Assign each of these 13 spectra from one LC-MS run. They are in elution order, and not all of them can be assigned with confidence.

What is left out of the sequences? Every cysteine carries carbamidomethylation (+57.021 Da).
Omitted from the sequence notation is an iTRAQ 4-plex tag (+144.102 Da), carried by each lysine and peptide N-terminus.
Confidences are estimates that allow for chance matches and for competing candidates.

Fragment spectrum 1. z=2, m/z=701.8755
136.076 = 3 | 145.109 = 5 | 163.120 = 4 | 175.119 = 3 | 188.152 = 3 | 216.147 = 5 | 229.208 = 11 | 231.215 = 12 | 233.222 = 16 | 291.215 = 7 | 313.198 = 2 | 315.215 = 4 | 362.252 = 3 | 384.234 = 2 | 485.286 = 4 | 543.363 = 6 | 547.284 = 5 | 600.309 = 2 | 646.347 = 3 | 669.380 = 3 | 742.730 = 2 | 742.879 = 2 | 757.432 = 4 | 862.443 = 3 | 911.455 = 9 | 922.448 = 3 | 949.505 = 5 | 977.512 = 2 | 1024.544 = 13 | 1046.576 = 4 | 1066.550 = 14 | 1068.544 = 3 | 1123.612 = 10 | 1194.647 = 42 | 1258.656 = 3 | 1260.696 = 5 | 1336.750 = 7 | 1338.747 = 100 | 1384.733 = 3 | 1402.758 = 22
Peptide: AVLM(ox)VESEAK plus a sodium ion in place of a proton (+21.982 Da), site not determined
Conf.: 40%
Neutral mass: 1401.736 Da
Ions assigned: y1 = 291.215 | y2 = 362.252 | y4 = 600.309 | b1 = 216.147 | b2 = 315.215 | y7-CH4SO = 911.455 | y8-CH4SO = 1024.544 | y9-CH4SO = 1123.612 | a1 = 188.152 | tag ion = 145.109

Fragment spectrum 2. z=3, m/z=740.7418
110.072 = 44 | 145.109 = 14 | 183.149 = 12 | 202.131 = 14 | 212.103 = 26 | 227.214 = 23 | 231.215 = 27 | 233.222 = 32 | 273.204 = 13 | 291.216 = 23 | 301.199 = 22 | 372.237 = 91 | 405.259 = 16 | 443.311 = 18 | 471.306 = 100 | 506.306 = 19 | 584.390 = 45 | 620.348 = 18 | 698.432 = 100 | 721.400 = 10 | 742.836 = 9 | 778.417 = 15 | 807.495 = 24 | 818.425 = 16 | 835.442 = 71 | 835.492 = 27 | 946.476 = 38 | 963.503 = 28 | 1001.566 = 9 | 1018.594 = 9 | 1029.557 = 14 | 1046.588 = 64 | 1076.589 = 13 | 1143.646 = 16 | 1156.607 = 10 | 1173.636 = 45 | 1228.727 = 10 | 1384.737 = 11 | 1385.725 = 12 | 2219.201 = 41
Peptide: GVAVINHPNPLQGGTNTNK picked at isotope +1
Conf.: 99%
Formula: C90[13C]6H159N29[15N]2O29 | Share of listed intensity explained: 85% | Source protein: Hydrolase (E8M63_00210, A0A1D3FX36) | Position in protein: 30-48 | Taxon: Neisseria gonorrhoeae | Neutral mass: 2219.204 Da (M+1 peak)
Ions assigned: y1 = 291.216 | y2 = 405.259 | y3 = 506.306 | y4 = 620.348 | y5 = 721.400 | y6 = 778.417 | y7 = 835.442 | y8 = 963.503 | y9 = 1076.589 | y10 = 1173.636 | y12 = 1384.737 | y14^2 = 818.425 | b1 = 202.131 | b2 = 301.199 | b3 = 372.237 | b4 = 471.306 | b5 = 584.390 | b6 = 698.432 | b7 = 835.492 | b9 = 1046.588 | b10 = 1143.646 | y8-NH3 = 946.476 | y10-NH3 = 1156.607 | b9-NH3 = 1029.557 | a2 = 273.204 | a4 = 443.311 | a7 = 807.495 | a9 = 1018.594 | internal PN = 212.103 | immonium H = 110.072 | tag ion = 145.109

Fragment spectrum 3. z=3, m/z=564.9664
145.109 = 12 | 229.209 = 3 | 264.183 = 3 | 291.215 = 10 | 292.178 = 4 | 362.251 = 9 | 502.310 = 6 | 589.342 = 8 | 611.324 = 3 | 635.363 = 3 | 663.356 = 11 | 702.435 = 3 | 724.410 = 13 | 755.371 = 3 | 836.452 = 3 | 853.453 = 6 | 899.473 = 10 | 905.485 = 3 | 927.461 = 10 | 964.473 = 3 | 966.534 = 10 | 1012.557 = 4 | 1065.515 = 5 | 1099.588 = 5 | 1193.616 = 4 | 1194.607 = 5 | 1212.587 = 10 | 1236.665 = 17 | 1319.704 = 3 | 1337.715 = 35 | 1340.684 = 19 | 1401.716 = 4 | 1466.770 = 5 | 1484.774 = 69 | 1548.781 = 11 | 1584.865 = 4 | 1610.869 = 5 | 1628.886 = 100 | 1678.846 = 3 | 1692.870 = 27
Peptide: FTGNVLEISGM(ox)AK with a sodium ion in place of a proton (+21.982 Da) (unlocalised)
Conf.: 40%
Neutral mass: 1691.877 Da
Ions assigned: y1 = 291.215 | y2 = 362.251 | y12 = 1401.716 | b1 = 292.178 | b5 = 663.356 | b7 = 927.461 | y4-CH4SO = 502.310 | y5-CH4SO = 589.342 | y7-CH4SO = 853.453 | y8-CH4SO = 966.534 | y11-CH4SO = 1236.665 | y12-CH4SO = 1337.715 | a1 = 264.183 | a5 = 635.363 | a7 = 899.473 | tag ion = 145.109

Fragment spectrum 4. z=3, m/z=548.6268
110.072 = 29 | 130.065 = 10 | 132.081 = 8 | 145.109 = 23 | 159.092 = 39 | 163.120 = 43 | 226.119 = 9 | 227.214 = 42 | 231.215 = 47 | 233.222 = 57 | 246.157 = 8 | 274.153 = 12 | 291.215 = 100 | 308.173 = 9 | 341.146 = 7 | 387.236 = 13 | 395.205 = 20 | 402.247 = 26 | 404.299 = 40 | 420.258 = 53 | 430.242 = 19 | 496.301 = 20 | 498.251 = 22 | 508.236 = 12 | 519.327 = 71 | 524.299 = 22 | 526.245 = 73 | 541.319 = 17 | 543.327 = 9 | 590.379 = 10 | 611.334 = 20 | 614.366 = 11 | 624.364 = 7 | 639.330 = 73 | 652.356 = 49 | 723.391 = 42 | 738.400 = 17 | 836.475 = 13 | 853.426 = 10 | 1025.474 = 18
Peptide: YSMLVN(deam)DGVVEK picked at isotope +1
Conf.: 90%
Formula: C67[13C]6H119N15[15N]2O23S | Share of listed intensity explained: 48% | Neutral mass: 1642.859 Da (M+1 peak)
Ions assigned: y1 = 291.215 | y2 = 420.258 | y3 = 519.327 | b1 = 308.173 | b2 = 395.205 | b3 = 526.245 | b4 = 639.330 | b5 = 738.400 | b6 = 853.426 | b8 = 1025.474 | y2-H2O = 402.247 | b3-H2O = 508.236 | a3 = 498.251 | a4 = 611.334 | tag ion = 145.109

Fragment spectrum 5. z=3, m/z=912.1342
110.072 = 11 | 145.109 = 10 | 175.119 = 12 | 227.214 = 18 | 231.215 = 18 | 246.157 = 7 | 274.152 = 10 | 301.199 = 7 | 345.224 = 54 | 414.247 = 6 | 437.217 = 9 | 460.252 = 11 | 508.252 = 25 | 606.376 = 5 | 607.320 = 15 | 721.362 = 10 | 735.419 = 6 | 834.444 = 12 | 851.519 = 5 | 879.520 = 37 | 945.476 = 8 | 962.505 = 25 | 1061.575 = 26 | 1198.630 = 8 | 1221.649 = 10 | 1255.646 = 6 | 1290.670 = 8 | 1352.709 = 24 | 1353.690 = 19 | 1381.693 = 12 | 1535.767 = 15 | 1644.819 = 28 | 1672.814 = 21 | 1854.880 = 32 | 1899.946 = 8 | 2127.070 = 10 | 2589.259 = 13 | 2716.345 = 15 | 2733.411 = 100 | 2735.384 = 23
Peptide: EYAVKPMNCPGHVQIFNN(deam)GLR picked at isotope +1
Conf.: 90%
Formula: C115[13C]6H189N33[15N]2O33S2 | Share of listed intensity explained: 69% | Source protein: Threonine--tRNA ligase (thrS, Q5F9U4) | Position in protein: 325-345 | Taxon: Neisseria gonorrhoeae | Neutral mass: 2733.381 Da (M+1 peak)
Ions assigned: y1 = 175.119 | y3 = 345.224 | y4 = 460.252 | y6 = 721.362 | y7 = 834.444 | y8 = 962.505 | y9 = 1061.575 | y10 = 1198.630 | y11 = 1255.646 | y12 = 1352.709 | y16 = 1854.880 | y17 = 2127.070 | b1 = 274.152 | b2 = 437.217 | b3 = 508.252 | b4 = 607.320 | b5 = 879.520 | b8 = 1221.649 | b9 = 1381.693 | b11 = 1535.767 | b12 = 1672.814 | b14 = 1899.946 | y8-NH3 = 945.476 | a1 = 246.157 | a5 = 851.519 | a9 = 1353.690 | a12 = 1644.819 | internal YAVK = 606.376 | immonium H = 110.072 | tag ion = 145.109

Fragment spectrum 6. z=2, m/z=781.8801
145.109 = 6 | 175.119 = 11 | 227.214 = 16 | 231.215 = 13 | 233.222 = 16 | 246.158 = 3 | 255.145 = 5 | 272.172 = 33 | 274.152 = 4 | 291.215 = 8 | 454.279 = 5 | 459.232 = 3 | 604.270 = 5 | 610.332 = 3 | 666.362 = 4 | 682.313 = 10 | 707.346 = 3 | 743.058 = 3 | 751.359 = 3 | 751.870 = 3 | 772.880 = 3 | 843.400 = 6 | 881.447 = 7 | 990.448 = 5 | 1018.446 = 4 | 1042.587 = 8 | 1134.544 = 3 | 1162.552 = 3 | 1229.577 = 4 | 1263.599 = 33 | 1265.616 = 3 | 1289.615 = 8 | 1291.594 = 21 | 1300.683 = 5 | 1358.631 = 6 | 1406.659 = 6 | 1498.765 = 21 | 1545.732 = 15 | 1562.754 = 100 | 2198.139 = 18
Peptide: ELTGDIYFGEPR and a sodium ion in place of a proton (+21.982 Da), position not fixed by the fragments
Conf.: 90%
Source protein: 3-isopropylmalate dehydrogenase (leuB, Q5F8T6) | Position in protein: 134-145 | Taxon: Neisseria gonorrhoeae | Neutral mass: 1561.746 Da
Ions assigned: y1 = 175.119 | y2 = 272.172 | y7 = 881.447 | y11 = 1289.615 | b1 = 274.152 | b5 = 682.313 | b9 = 1162.552 | b10 = 1291.594 | y2-NH3 = 255.145 | a1 = 246.158 | a10 = 1263.599 | prec-H2O^2 = 772.880 | prec = 1562.754 | tag ion = 145.109

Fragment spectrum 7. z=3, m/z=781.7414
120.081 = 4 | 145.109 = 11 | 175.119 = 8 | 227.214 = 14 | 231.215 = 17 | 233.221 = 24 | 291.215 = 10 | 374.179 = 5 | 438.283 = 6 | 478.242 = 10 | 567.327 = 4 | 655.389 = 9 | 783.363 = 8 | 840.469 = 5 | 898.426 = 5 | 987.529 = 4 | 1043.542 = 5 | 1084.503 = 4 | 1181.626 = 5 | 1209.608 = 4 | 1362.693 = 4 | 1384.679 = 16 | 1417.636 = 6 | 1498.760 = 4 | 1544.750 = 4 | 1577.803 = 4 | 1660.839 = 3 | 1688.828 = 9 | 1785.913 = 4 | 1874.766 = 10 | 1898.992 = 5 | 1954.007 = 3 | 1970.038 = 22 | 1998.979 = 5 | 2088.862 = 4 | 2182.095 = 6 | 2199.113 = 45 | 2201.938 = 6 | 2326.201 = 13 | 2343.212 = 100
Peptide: NDALKEPMFFGQPVNVAR plus a sodium ion in place of a proton (+21.982 Da), site not determined
Conf.: 90%
Source protein: ribonucleoside-diphosphate reductase (nrdB, A0AB74EEW0) | Position in protein: 18-35 | Taxon: Neisseria gonorrhoeae | Neutral mass: 2342.202 Da
Ions assigned: y1 = 175.119 | y6 = 655.389 | y8 = 840.469 | y9 = 987.529 | y12 = 1362.693 | y15 = 1898.992 | y16 = 1970.038 | b2 = 374.179 | b8 = 1209.608 | b12 = 1688.828 | b13 = 1785.913 | b15 = 1998.979 | a12 = 1660.839 | prec = 2343.212 | immonium F = 120.081 | tag ion = 145.109

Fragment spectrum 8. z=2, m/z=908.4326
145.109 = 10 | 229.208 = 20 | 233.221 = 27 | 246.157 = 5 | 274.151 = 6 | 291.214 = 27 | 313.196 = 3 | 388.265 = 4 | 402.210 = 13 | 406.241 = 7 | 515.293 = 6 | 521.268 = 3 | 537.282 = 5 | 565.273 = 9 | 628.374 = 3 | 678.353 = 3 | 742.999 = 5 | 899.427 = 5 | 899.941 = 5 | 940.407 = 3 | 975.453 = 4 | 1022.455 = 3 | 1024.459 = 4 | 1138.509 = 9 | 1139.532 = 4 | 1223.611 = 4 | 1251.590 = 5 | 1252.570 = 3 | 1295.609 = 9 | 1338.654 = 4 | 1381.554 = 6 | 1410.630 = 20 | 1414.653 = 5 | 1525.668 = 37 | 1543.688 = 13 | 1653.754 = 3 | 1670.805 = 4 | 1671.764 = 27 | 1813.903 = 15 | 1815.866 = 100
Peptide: EQYIYGIFDDDK plus a sodium ion in place of a proton (+21.982 Da), site not determined
Conf.: 90%
Neutral mass: 1814.851 Da
Ions assigned: y1 = 291.214 | y2 = 406.241 | y3 = 521.268 | y7 = 975.453 | y8 = 1138.509 | y9 = 1251.590 | y10 = 1414.653 | b1 = 274.151 | b2 = 402.210 | b3 = 565.273 | b4 = 678.353 | b9 = 1295.609 | b10 = 1410.630 | b11 = 1525.668 | a1 = 246.157 | a3 = 537.282 | prec-H2O^2 = 899.427 | prec = 1815.866 | tag ion = 145.109

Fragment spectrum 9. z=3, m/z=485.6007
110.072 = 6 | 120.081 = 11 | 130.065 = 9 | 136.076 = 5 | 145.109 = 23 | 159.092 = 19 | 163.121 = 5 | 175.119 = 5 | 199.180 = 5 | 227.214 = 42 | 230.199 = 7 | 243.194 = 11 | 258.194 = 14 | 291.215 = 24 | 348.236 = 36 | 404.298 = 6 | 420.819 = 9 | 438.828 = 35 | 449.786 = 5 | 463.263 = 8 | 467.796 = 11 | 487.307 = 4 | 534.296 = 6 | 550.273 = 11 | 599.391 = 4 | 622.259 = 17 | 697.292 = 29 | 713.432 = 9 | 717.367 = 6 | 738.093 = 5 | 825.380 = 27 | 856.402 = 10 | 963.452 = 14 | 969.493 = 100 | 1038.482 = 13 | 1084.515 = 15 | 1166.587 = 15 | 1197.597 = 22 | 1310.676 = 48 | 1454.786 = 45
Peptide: not identified
Neutral mass: 1453.780 Da

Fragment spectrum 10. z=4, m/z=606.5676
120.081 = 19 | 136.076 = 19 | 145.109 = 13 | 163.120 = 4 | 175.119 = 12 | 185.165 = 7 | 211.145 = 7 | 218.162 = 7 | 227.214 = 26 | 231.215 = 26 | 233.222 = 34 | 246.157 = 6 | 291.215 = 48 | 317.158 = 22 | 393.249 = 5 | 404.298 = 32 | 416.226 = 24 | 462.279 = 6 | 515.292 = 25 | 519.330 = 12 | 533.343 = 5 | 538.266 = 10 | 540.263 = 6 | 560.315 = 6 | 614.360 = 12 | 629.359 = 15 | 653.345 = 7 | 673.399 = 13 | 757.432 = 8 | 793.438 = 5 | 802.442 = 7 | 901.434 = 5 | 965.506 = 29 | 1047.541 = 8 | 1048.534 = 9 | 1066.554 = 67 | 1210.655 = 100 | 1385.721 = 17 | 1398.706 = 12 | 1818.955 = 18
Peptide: GDVVVFNYPLQPEMTYIK and a sodium ion in place of a proton (+21.982 Da), position not fixed by the fragments
Conf.: 40%
Neutral mass: 2422.241 Da
Ions assigned: y1 = 291.215 | y2 = 404.298 | y10 = 1385.721 | b2 = 317.158 | b3 = 416.226 | b4 = 515.292 | b5 = 614.360 | immonium F = 120.081 | immonium Y = 136.076 | tag ion = 145.109

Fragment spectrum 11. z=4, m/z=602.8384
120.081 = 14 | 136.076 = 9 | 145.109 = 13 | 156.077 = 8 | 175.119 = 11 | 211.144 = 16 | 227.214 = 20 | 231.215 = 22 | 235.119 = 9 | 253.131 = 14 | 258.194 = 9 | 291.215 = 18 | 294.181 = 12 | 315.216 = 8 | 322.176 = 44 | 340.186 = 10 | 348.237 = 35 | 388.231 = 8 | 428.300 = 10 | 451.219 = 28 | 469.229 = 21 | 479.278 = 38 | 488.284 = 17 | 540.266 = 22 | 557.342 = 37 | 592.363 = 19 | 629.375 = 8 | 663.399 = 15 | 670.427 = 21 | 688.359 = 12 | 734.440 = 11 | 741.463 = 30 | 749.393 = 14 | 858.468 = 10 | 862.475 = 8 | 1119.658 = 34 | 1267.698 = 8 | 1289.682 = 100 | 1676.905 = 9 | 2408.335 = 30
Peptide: LIVFDKDPQAIAVAEELAR plus a sodium ion in place of a proton (+21.982 Da), site not determined
Conf.: 40%
Neutral mass: 2407.324 Da
Ions assigned: y1 = 175.119 | y4 = 488.284 | y6 = 688.359 | y8 = 858.468 | y12 = 1267.698 | y14 = 1676.905 | b1 = 258.194 | prec = 2408.335 | immonium F = 120.081 | tag ion = 145.109

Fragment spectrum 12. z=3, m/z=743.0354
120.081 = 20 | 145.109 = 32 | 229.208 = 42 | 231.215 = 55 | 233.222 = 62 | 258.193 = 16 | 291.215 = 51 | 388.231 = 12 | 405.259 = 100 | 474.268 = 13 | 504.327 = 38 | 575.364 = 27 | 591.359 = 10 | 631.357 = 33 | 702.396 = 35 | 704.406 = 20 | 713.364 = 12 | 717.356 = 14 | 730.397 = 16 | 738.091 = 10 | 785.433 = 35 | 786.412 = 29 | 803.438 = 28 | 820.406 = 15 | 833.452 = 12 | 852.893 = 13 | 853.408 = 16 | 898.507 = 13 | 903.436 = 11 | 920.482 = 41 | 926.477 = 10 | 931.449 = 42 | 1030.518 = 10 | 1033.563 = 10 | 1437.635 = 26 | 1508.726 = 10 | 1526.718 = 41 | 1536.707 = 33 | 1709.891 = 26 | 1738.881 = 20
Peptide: none found
Neutral mass: 2226.084 Da

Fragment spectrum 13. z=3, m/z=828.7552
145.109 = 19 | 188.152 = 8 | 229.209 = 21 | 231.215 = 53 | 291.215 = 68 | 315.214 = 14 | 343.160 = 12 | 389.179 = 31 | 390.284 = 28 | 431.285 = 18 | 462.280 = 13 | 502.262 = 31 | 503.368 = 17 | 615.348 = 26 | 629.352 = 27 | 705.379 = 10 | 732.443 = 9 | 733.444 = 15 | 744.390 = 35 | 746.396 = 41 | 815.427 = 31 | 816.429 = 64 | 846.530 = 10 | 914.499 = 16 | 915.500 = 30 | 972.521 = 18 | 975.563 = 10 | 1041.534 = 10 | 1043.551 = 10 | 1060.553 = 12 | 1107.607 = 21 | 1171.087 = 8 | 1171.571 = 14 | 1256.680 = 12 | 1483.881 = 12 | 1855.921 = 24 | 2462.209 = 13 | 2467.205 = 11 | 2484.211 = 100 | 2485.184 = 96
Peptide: AVWQLEQGASVAGTNTGWGNK and a sodium ion in place of a proton (+21.982 Da), position not fixed by the fragments
Conf.: 40%
Neutral mass: 2483.244 Da
Ions assigned: y1 = 291.215 | y3 = 462.280 | y5 = 705.379 | b2 = 315.214 | b4 = 629.352 | y8-H2O^2 = 502.262 | a1 = 188.152 | tag ion = 145.109

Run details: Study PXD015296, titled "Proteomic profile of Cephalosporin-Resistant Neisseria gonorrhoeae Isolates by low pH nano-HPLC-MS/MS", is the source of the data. The sample material stems from Neisseria gonorrhoeae. Conditions of this sample: material: cells; medium: GC agar; time: 20 h growth; extract: whole-cell lysate, tryptic peptides; itraq channels: reference strain ATCC 49226 (114) and three cephalosporin-resistant clinical isolates (115, 116, 117). Digestion of the proteins employed trypsin. Tandem mass spectra were obtained on Q Exactive.